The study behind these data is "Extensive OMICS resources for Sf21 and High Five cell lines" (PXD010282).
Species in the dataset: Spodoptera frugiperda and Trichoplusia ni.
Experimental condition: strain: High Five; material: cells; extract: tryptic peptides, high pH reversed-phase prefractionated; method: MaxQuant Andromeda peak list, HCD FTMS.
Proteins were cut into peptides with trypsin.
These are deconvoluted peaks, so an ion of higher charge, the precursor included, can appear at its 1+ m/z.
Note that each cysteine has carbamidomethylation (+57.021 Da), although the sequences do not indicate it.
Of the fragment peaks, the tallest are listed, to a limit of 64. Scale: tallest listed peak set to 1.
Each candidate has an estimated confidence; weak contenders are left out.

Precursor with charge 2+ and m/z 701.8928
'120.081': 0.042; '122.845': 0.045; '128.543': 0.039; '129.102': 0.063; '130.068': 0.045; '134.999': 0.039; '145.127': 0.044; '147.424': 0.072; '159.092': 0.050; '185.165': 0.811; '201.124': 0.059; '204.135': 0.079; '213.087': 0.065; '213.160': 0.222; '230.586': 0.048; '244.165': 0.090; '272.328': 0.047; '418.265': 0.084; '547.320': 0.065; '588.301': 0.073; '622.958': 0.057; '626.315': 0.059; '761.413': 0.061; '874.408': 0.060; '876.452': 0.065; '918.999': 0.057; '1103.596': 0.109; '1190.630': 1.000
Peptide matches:
1. VISGGLDTLETIGK, very likely
Precursor mass error: -0.3 ppm | Explained intensity: 68% | Bonds covered: 4 of 13 | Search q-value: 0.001 | Source protein: Protein FAM114A2 (LOC113506397, A0A7E5WXM5) | Protein positions: 272-285 | Neutral mass: 1401.771 Da
Fragment assignments: y1-H2O at 129.102, a2 at 185.165, int. IS at 201.124, y2 at 204.135, b2 at 213.160, y4 at 418.265, y11 at 1103.596, y12 at 1190.630